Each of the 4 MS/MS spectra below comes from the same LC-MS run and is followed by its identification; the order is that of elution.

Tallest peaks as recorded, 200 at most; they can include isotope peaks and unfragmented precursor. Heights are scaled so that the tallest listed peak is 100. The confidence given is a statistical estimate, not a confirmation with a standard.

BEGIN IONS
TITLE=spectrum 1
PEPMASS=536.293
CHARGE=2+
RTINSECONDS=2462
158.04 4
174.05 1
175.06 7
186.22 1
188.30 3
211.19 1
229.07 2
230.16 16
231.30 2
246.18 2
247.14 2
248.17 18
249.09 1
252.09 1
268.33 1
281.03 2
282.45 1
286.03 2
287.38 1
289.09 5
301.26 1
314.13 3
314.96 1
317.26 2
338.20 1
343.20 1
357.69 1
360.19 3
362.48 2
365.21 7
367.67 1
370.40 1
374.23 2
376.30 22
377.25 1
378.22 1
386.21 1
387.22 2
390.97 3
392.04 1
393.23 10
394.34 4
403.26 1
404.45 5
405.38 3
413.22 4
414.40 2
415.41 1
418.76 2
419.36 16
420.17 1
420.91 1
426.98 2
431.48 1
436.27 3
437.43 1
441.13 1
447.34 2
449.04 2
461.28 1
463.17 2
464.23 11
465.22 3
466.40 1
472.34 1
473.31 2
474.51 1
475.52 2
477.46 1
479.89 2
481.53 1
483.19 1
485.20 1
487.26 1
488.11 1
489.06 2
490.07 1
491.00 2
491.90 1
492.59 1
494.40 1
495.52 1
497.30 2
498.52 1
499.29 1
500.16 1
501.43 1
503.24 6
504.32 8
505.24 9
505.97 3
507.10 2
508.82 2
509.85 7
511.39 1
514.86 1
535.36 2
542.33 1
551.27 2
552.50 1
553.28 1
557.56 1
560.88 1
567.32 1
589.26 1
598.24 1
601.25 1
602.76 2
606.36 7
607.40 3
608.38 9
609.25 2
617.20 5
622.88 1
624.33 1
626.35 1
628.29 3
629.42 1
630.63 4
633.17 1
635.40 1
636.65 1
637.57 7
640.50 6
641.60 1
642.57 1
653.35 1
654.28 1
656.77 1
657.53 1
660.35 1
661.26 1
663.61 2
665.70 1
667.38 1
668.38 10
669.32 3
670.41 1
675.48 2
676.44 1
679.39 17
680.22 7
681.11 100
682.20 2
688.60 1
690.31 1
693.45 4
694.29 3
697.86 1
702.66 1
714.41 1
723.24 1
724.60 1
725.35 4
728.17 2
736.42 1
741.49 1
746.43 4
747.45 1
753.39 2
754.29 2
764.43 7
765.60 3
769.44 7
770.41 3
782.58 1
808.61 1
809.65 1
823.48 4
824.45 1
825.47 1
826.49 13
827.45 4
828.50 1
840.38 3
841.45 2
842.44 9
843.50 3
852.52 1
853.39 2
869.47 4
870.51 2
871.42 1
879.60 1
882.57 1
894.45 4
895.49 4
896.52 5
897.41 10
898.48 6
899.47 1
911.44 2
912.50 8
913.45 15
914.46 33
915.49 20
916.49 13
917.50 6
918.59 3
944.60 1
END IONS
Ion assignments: 175.06 (y(1)) | 365.21 (a(1)) | 387.22 (y(4)-NH3) | 393.23 (b(1)) | 394.34 (b(1) 13C) | 436.27 (a(2)) | 464.23 (b(2)) | 465.22 (b(2) 13C) | 503.24 (b(3)-H2O) | 504.32 (b(3)-NH3) | 608.38 (y(6)) | 609.25 (y(6) 13C) | 668.38 (b(4)) | 669.32 (b(4) 13C) | 679.39 (y(7)) | 680.22 (y(7) 13C) | 769.44 (b(5)) | 770.41 (b(5) 13C) | 826.49 (b(6)) | 827.45 (b(6) 13C) | 897.41 (b(7)) | 898.48 (b(7) 13C)
Plausible peptides:
* (tmt)-YAGFTGAR [0.90]
Mods: a TMT 6/10/11-plex tag on the N-terminus
Molecular formula: C46[13C]4H75N12[15N]O13
Cleavages seen: 6 of 7
Protein match: Aminotransferase class I/classII large domain-containing protein (PECAL_4P15260, A0A8J2SWJ6)
Protein positions: 265-272
Residues the ladder does not order: G3-F4

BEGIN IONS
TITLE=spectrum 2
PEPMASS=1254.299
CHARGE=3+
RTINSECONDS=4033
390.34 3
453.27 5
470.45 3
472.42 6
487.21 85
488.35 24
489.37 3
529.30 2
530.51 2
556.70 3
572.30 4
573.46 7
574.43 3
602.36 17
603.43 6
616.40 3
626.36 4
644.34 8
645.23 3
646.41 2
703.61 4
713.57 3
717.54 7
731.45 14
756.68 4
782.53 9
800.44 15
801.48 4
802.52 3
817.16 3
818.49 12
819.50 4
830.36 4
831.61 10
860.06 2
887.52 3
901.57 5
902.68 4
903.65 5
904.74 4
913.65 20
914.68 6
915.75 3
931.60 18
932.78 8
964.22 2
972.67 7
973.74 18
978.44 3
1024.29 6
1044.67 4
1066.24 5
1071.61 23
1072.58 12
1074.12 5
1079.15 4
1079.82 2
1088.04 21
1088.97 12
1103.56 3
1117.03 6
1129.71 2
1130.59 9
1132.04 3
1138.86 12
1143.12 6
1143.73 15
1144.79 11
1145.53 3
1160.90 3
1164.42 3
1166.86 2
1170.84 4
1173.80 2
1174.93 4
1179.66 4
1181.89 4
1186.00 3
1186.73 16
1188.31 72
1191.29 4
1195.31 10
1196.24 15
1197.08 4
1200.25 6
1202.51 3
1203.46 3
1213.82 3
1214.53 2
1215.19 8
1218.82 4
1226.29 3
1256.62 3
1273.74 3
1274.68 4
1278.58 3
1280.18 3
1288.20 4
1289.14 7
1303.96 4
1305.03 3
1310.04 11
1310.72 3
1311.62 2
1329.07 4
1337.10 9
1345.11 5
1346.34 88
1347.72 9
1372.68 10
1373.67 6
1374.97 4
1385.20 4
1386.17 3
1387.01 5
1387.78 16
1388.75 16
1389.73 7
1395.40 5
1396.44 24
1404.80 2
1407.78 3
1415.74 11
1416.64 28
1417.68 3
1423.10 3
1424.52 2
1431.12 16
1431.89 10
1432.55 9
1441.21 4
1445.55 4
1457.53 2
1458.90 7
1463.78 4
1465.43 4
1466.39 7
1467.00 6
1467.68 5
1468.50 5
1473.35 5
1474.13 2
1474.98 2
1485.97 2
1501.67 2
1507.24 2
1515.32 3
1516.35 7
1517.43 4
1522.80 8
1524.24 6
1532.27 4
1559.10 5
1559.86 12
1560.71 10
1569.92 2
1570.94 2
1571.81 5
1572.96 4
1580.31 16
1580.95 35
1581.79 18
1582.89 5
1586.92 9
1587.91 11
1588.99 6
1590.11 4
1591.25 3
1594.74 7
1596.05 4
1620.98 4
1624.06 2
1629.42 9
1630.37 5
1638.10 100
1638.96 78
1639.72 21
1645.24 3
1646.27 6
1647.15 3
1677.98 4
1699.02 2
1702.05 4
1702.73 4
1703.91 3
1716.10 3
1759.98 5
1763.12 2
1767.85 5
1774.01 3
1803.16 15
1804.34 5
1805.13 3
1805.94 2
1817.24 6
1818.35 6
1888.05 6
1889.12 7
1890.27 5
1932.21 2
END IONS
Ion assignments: 390.34 (y(3)) | 472.42 (b(2)) | 487.21 (y(4)) | 488.35 (y(4) 13C) | 573.46 (b(3)) | 574.43 (b(3) 13C) | 602.36 (y(5)) | 603.43 (y(5) 13C) | 644.34 (b(4)) | 645.23 (b(4) 13C) | 731.45 (b(5)) | 800.44 (b(6)-H2O) | 801.48 (b(6)-H2O 13C) | 818.49 (b(6)) | 819.50 (b(6) 13C) | 901.57 (y(8)) | 913.65 (b(7)-H2O) | 914.68 (b(7)-H2O 13C) | 931.60 (b(7)) | 932.78 (b(7) 13C) | 1071.61 (y(10)) | 1072.58 (y(10) 13C) | 1088.04 (b(16) 2+ or y(17) 2+) | 1138.86 (b(17) 2+) | 1143.73 (b(9)) | 1144.79 (b(9) 13C) | 1186.73 (y(11)) | 1195.31 (b(18) 2+) | 1310.04 (y(21) 2+) | 1372.68 (y(12)) | 1373.67 (y(12) 13C) | 1387.78 (b(11)) | 1388.75 (b(11) 13C) | 1415.74 (y(23) 2+) | 1431.12 (b(22) 2+) | 1522.80 (b(24) 2+) | 1580.31 (b(25) 2+) | 1586.92 (y(14)) | 1587.91 (b(13)) | 1588.99 (b(13) 13C) | 1638.10 (b(26) 2+)
Plausible peptides:
* (tmt)-ELTASSLPDEDAEK(tmt)TETLWDVAALDDPQSR [0.99]
Mods: a TMT 6/10/11-plex tag on the N-terminus and a TMT 6/10/11-plex tag on K14
Molecular formula: C156[13C]8H260N38[15N]2O60
Cleavages seen: 19 of 29
Protein match: Glyoxalase domain-containing protein 4 (PECAL_4P27630, A0A8J2X0T4)
Protein positions: 88-117
Residues the ladder does not order: E1-L2, P8-D9, E10-D11, A12-E13, K14-E16, V21-A22, A23-L24, Q28-R30

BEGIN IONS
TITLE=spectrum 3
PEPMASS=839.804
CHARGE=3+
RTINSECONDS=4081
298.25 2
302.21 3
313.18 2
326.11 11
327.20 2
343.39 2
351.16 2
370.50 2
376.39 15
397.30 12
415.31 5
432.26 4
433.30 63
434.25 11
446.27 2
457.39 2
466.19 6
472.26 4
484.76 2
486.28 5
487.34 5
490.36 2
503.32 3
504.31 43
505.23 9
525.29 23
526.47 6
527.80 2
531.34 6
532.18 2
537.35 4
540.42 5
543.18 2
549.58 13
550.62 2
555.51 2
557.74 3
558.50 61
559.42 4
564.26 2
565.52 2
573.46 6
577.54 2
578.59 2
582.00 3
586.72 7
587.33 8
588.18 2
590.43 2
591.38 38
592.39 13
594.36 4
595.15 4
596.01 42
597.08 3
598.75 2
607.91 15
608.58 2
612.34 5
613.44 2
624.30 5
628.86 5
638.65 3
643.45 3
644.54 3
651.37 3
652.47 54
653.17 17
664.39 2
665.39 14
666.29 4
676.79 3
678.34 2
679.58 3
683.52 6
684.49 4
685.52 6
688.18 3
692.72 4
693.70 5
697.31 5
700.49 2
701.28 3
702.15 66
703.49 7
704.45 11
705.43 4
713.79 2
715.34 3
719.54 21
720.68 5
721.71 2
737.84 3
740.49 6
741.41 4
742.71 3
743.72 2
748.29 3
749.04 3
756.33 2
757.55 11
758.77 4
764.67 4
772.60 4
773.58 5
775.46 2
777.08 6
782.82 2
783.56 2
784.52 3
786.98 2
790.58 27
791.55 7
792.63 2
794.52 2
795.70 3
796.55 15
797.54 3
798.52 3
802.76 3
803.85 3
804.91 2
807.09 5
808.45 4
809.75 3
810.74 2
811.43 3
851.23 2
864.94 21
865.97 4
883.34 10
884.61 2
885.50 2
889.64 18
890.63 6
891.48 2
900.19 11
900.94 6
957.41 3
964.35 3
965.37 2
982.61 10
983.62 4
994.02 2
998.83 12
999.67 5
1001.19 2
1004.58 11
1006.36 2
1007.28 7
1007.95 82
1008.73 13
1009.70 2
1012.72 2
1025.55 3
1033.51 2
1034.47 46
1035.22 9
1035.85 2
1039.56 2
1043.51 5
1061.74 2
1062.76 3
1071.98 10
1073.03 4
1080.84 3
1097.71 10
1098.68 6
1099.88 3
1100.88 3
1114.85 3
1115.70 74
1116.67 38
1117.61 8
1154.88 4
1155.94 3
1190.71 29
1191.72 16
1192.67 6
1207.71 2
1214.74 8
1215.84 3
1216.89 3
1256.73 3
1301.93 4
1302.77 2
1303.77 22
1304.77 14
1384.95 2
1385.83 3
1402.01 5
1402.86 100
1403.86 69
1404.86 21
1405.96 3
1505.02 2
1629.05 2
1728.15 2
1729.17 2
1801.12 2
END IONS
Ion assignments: 343.39 (b(1)) | 376.39 (y(1)) | 433.30 (y(2)) | 434.25 (y(2) 13C) | 490.36 (b(2)) | 504.31 (y(3)) | 505.23 (y(3) 13C) | 558.50 (y(9) 2+) | 591.38 (y(4) or b(3)) | 596.01 (b(9) 2+) | 607.91 (y(10) 2+) | 652.47 (b(10) 2+) | 702.15 (b(11) 2+) | 704.45 (b(4)) | 705.43 (b(4) 13C) | 719.54 (y(5)) | 720.68 (y(5) 13C) | 757.55 (y(13) 2+) | 790.58 (y(6)) | 791.55 (y(6) 13C) | 864.94 (b(14) 2+) | 889.64 (y(7) or b(6)) | 900.19 (b(15) 2+) | 998.83 (b(17)-H2O 2+) | 1004.58 (b(7)) | 1007.95 (b(17) 2+) | 1034.47 (b(18)-H2O 2+) | 1061.74 (b(8)) | 1071.98 (b(19) 2+) | 1097.71 (y(9)-H2O) | 1115.70 (y(9)) | 1116.67 (y(9) 13C) | 1190.71 (b(9)) | 1191.72 (b(9) 13C) | 1214.74 (y(10)) | 1215.84 (y(10) 13C) | 1303.77 (b(10)) | 1304.77 (b(10) 13C) | 1402.86 (b(11)) | 1403.86 (b(11) 13C)
Plausible peptides:
* (tmt)-LFTLNADGEIVPEVAQSAGK(tmt) [0.99]
Mods: a TMT 6/10/11-plex tag on the N-terminus and a TMT 6/10/11-plex tag on K20
Molecular formula: C107[13C]8H187N25[15N]2O35
Cleavages seen: 13 of 19
Residues the ladder does not order: T3-L4, N5-D7, P12-V14, Q16-S17

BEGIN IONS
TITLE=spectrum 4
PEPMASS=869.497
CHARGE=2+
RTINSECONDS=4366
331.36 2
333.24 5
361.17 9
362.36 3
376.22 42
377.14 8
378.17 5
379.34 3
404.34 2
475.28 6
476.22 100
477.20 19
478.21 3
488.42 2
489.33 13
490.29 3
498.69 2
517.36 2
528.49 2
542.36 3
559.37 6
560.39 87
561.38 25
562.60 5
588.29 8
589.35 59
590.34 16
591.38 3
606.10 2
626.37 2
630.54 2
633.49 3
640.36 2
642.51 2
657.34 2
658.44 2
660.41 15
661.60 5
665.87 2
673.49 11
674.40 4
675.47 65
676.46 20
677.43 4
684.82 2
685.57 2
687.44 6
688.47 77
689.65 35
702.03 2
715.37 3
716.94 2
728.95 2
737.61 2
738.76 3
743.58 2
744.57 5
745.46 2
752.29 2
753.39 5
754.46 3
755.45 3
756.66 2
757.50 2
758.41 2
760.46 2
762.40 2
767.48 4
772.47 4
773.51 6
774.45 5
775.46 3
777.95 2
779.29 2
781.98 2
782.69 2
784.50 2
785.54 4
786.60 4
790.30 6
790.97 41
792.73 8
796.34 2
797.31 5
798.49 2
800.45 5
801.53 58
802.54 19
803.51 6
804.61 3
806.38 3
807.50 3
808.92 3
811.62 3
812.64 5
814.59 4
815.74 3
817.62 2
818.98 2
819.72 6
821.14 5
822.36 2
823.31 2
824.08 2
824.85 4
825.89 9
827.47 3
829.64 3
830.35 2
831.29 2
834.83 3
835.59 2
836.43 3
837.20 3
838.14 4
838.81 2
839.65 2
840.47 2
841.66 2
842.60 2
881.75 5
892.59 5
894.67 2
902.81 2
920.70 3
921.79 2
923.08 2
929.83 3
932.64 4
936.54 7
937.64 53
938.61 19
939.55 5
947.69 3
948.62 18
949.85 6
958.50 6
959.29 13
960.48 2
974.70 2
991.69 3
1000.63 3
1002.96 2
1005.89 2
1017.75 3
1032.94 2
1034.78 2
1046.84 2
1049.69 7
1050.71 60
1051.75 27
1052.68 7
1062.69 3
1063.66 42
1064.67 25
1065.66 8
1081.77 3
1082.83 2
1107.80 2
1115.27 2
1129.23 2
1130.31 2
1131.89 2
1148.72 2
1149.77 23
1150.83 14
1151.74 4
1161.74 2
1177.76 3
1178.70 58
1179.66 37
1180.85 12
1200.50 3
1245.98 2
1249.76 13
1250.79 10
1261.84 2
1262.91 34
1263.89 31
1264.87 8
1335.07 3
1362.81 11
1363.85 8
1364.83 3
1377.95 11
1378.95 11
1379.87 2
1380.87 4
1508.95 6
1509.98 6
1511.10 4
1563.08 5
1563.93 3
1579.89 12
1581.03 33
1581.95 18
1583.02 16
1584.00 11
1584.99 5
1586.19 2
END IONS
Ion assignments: 361.17 (b(1)) | 376.22 (y(1)) | 377.14 (y(1) 13C) | 476.22 (b(2)) | 477.20 (b(2) 13C) | 489.33 (y(2)) | 490.29 (y(2) 13C) | 560.39 (y(3)) | 589.35 (b(3)) | 590.34 (b(3) 13C) | 660.41 (a(4)) | 675.47 (y(4)) | 676.46 (y(4) 13C) | 688.47 (b(4)) | 689.65 (b(4) 13C) | 772.47 (y(5)-H2O) | 801.53 (b(5)) | 802.54 (b(5) 13C) | 937.64 (y(6)) | 938.61 (y(6) 13C) | 948.62 (b(6)) | 1050.71 (y(7)) | 1051.75 (y(7) 13C) | 1063.66 (b(7)) | 1064.67 (b(7) 13C) | 1149.77 (y(8)) | 1150.83 (y(8) 13C) | 1178.70 (b(8)) | 1179.66 (b(8) 13C) | 1249.76 (b(9)) | 1250.79 (b(9) 13C) | 1262.91 (y(9)) | 1263.89 (y(9) 13C) | 1362.81 (b(10)) | 1363.85 (b(10) 13C) | 1377.95 (y(10)) | 1378.95 (y(10) 13C)
Plausible peptides:
* (tmt)-MDLVLFDDALK(tmt) [0.99]
Mods: a TMT 6/10/11-plex tag on the N-terminus and a TMT 6/10/11-plex tag on K11
Molecular formula: C74[13C]8H134N14[15N]2O22S
Cleavages seen: 10 of 10
Protein match: Uncharacterized protein (PECAL_4P26480, A0A8J2SYB8)
Protein positions: 2872-2882
Residues the ladder does not order: none

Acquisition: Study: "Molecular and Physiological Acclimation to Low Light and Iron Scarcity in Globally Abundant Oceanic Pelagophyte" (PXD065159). The sample comes from Pelagomonas calceolata. Experimental condition: strain: CCMP1756; material: cells; medium: Aquil synthetic seawater; mixed conditions: iron replete, deplete and resupply at high and low light, day and night, plus pooled reference; fraction: 3. Protease: trypsin. Precursors were fragmented using CID; instrument: LTQ Orbitrap Velos. Fragment tolerance: 0.5 m/z.